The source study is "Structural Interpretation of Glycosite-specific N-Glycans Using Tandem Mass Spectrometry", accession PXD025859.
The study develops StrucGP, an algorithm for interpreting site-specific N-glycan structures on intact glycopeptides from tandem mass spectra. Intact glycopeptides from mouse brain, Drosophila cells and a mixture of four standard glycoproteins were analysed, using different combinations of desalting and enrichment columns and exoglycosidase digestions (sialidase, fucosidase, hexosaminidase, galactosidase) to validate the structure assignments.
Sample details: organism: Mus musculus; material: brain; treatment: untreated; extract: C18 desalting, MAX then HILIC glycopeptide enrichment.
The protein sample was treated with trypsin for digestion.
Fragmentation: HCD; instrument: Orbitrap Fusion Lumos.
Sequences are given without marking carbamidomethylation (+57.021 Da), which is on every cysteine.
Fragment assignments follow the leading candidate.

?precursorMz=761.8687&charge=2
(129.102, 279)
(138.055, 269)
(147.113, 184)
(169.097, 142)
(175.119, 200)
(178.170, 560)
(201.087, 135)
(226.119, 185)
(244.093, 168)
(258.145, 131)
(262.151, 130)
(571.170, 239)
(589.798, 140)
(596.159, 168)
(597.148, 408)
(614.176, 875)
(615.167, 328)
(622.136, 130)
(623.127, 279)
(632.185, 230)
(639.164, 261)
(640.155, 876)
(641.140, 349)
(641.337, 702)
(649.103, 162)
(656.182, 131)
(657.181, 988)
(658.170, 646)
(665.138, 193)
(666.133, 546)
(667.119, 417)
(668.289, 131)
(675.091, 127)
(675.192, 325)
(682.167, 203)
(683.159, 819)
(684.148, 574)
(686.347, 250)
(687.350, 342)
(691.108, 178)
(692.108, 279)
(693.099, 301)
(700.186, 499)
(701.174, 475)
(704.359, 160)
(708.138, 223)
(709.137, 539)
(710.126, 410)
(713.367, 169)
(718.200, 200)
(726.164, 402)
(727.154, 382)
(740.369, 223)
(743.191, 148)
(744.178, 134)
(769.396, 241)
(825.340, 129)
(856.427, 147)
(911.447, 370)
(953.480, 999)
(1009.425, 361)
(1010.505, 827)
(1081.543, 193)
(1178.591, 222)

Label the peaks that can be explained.
y1+ +R = 175.119, y2+ +S = 262.151, y7+ = 641.337, y9+ +GA = 769.396, y10+ +S = 856.427, y11+ +P = 953.480, y12+ +G = 1010.505, y13+ +A = 1081.543, y14+ +P = 1178.591, y14++ = 589.798

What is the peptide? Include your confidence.
GETGPAGPSGAPGPAGSR
P(correct): 0.99
Close rivals: n/a

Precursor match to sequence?
From the calculated m/z, 761.8659, an error of +3.7 ppm follows.

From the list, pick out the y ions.
y1, y2, y7, y9, y10, y11, y12, y13 and y14.

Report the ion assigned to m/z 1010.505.
For m/z 1010.505, the assignment is y12+: the last 12 residues (GPSGAPGPAGSR), charge 1+.

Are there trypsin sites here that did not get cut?
None present.